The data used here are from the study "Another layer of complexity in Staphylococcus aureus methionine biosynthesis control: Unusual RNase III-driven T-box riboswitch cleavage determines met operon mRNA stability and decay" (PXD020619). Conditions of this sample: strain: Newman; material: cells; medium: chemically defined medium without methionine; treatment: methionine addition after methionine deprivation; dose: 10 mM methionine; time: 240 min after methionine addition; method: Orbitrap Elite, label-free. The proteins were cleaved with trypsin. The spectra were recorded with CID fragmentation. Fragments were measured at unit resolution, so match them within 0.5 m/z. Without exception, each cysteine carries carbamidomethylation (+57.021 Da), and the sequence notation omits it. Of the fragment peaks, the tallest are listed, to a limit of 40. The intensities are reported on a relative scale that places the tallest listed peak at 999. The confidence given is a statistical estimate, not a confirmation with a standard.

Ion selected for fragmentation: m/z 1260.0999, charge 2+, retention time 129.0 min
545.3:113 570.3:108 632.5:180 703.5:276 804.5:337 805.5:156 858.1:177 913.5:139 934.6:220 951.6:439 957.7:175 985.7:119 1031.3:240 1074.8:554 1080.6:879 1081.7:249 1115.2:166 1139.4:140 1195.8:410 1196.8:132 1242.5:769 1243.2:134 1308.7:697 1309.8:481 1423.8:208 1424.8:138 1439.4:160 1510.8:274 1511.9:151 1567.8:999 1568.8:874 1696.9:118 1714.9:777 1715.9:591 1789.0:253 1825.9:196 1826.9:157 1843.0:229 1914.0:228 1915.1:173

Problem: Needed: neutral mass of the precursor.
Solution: M = (m/z − 1.00728) × 2 = 2518.185 Da.

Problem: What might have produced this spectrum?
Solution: ELESFAQFGSDLDEFTASKLER
P(correct): 0.99

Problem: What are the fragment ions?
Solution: y4 at 545.3; y5 at 632.5; y6 at 703.5; y7 at 804.5; b7 at 805.5; y15^2+ at 858.1; y8-NH3 or b8-H2O at 934.6; y8 at 951.6; y17^2+ at 957.7; y18^2+ at 1031.3; y19^2+ at 1074.8; y9 at 1080.6; y9 iso1 at 1081.7; y20^2+ at 1139.4; y21^2+ or y10 at 1195.8; y11 at 1308.7; y11 iso1 at 1309.8; y12 at 1423.8; y12 iso1 at 1424.8; y13 at 1510.8; y13 iso1 at 1511.9; y14 at 1567.8; y15-H2O at 1696.9; y15 at 1714.9; y16-NH3 at 1825.9; y16-NH3 iso1 at 1826.9; y16 at 1843.0; y17 at 1914.0; y17 iso1 at 1915.1

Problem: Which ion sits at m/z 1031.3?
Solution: That's y18^2+ at m/z 1031.3, in other words the last 18 residues (FAQFGSDLDEFTASKLER), charge 2+.

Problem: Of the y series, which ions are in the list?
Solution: y4, y5, y6, y7, y8, y9, y11, y12, y13, y14, y15, y16, y17, y18, y19 and y20.